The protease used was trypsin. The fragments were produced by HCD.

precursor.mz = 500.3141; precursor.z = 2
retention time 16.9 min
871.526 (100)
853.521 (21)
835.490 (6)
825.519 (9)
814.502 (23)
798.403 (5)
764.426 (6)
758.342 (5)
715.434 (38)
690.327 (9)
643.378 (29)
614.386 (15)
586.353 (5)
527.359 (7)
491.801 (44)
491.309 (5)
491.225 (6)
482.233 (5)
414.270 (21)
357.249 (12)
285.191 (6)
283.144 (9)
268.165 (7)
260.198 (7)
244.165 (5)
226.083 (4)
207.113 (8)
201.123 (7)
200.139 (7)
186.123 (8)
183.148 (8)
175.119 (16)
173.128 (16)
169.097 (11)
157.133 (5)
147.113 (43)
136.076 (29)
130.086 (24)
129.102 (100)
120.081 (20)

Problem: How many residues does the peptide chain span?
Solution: 10 residues.

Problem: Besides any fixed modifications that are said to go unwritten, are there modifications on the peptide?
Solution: Negative.

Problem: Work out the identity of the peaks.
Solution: 129.102: y1-H2O; 130.086: y1-NH3; 147.113: y1; 169.097: b2-NH3; 173.128: internal VT-CO; 186.123: b2; 201.123: internal VT; 260.198: y2; 268.165: b3-NH3; 285.191: b3; 357.249: y3; 414.270: y4; 491.309: p-H2O 2+; 491.801: p-NH3 2+; 527.359: y5; 586.353: b6; 614.386: y6; 643.378: b7; 715.434: y7; 814.502: y8; 825.519: a9; 853.521: b9; 871.526: y9

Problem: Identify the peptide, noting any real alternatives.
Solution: {"KGVTSLGPLK": "very strong, 99%"}

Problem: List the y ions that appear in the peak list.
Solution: y1, y2, y3, y4, y5, y6, y7, y8 and y9.

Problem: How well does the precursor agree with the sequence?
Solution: From the calculated m/z, 500.3135, an error of +1.2 ppm follows.